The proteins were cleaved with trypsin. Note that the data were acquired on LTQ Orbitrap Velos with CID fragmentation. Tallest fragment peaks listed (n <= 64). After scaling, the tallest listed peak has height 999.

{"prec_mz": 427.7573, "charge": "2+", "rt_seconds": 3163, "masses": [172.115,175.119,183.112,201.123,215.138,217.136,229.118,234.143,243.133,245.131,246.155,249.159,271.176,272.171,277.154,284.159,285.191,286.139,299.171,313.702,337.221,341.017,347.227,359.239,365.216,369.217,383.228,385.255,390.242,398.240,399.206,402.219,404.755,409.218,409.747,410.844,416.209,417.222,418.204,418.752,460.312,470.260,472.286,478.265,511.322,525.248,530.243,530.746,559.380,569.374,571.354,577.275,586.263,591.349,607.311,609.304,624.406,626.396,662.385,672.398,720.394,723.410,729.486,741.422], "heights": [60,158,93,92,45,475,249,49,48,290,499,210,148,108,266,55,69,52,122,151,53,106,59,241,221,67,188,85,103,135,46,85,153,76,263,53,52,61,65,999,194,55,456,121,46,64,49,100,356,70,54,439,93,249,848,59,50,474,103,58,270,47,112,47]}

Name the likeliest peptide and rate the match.
LDGPLLAR
Posterior probability: 98%

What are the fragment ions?
y1 at 175.119 | y2 at 246.155 | y3 at 359.239 | y5 at 569.374 | y5²⁺ at 285.191 | y6 at 626.396 | y6²⁺ at 313.702 | y7 at 741.422 | b2 at 229.118 | b3 at 286.139 | y7-H2O at 723.410 | b5-H2O at 478.265 | b6-H2O at 591.349 | b7-H2O at 662.385 | a2 at 201.123 | p-H2O²⁺ at 418.752